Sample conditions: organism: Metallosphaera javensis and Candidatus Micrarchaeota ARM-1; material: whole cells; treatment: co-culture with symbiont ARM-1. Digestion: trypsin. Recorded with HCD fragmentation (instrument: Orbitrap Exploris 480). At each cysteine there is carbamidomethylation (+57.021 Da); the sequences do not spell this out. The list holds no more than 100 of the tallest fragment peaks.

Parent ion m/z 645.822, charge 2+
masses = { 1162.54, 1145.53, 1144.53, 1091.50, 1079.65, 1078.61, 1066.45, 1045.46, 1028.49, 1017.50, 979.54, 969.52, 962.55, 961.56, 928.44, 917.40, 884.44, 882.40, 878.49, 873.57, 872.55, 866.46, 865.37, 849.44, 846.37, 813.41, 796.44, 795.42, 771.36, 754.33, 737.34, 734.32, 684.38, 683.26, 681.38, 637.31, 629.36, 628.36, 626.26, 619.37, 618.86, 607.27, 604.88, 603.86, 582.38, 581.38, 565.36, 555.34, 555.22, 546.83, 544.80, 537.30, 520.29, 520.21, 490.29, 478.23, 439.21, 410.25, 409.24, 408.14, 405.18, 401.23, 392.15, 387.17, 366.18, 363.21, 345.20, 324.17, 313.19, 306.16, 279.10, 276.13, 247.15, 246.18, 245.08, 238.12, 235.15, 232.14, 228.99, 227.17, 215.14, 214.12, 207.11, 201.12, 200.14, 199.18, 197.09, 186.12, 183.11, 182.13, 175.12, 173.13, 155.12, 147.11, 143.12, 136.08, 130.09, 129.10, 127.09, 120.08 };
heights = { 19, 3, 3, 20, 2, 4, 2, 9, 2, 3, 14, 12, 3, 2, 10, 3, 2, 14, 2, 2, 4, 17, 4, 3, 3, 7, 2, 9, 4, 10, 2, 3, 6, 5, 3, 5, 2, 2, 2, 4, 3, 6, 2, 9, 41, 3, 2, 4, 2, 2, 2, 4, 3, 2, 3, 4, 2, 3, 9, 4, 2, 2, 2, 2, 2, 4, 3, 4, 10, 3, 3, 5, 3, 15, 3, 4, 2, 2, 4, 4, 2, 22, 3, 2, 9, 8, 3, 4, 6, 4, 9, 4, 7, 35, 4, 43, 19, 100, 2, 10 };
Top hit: KAYDEFQYVK 99%
Formula: C61H87N13O18
Calculated mass: 1289.6292 Da
Share of listed intensity explained: 53%
Observed mass: 1289.629 Da
Fragment assignments:
imm. F 120.08
y1-H2O 129.10
y1-NH3 130.09
imm. Y 136.08
y1 147.11
b2-H2O 182.13
b2-NH3 183.11
b2 200.14
y2 246.18
b3 363.21
internal YDE 408.14
y3 409.24
b4 478.23
y4 537.30
b5 607.27
parent-NH3(2+) 637.31
b6 754.33
y6 813.41
b7-NH3 865.37
b7 882.40
y7 928.44
b8 1045.46
y8 1091.50
b9 1144.53
b9 isotope 1145.53
y9 1162.54
Likely interfering peptide: VNVLANVNHVGR (2+, m/z 646.36): y1 175.12, b2 214.12, y2 232.14, b3 313.19, y6 681.38, y7 795.42, y8 866.46, y9 979.54, y10 1078.61